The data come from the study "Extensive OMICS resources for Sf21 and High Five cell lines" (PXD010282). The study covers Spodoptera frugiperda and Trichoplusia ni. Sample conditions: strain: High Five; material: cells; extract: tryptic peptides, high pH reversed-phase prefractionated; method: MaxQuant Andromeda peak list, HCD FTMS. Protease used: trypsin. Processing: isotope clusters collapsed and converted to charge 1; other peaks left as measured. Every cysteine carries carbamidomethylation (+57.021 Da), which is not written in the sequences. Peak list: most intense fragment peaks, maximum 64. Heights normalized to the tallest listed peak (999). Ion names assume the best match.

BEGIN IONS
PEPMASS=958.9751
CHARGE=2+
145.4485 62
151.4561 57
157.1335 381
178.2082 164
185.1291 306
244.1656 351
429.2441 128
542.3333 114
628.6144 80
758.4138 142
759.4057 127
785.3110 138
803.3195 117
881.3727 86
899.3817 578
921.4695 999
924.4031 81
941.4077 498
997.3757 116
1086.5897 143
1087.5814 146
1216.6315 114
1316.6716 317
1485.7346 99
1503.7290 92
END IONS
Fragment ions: [(157.1335, "a2"), (185.1291, "b2"), (244.1656, "y2"), (429.2441, "y4"), (542.3333, "y5"), (758.4138, "y7"), (1086.5897, "y10"), (1316.6716, "y12"), (1485.7346, "y14-NH3")]
Peptide: AIETDATETNISEINAPK 90%
Chemical formula: C80H133N21O33
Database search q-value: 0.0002
Species: Trichoplusia ni
Order taken from the database: A1-I2, E3-A6, T7-E8, T9-I11, S12-E13, N15-A16, P17-K18